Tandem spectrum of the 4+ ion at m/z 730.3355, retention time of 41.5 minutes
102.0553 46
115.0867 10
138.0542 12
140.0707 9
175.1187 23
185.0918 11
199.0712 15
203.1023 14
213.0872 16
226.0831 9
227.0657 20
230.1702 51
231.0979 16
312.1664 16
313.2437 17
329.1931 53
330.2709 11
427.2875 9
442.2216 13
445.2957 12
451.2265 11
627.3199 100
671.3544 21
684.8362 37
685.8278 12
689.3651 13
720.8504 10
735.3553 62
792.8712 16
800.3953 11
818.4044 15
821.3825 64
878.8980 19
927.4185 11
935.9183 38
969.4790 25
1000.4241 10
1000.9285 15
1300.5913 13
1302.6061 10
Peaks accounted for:
- y1 +R, 175.1187
- y3 +PG, 329.1931
- y9, 969.4790
- y12^2 +GAR, 627.3199
- y13^2 +D, 684.8362
- y14^2 +T, 735.3553
- y15^2 +D, 792.8712
- y16^2 +G, 821.3825
- y17^2 +D, 878.8980
- y18^2 +N, 935.9183
- b4, 689.3651
- b5 +E, 818.4044
- y3-17, 312.1664
- b2-18, 227.0657
- b4-18, 671.3544
- b5-18, 800.3953
- b6-18^2, 451.2265
- a1, 102.0553
- ET-28 internal, 203.1023
- ET-18 internal, 213.0872
- ET internal, 231.0979
- SK(+229.16)-18 internal, 427.2875
- SK(+229.16) internal, 445.2957
- intact tag, 230.1702
Rank 1: EDSK(+229.16)ETENDGDTDGARPQASQEPGR (99%)
Modifications: a TMT 6/10/11-plex tag on K4
Precursor error: +0.1 ppm
Intensity explained: 79%
Backbone bonds with an ion: 12 of 24
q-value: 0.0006
Residues the ladder does not order: E1-K4, T6-E7, G14-R16, P17-E22, P23-G24

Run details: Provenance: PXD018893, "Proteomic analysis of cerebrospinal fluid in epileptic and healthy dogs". The sample under study is from Canis lupus familiaris. Cerebrospinal fluid proteomes of healthy dogs, dogs with idiopathic epilepsy with or without antiepileptic medication, and dogs with seizures due to structural brain abnormalities were compared. Individual samples were TMT-labelled and multiplexed with a pooled internal standard. The digesting enzyme was trypsin. Mass spectrometer used: Q Exactive Plus.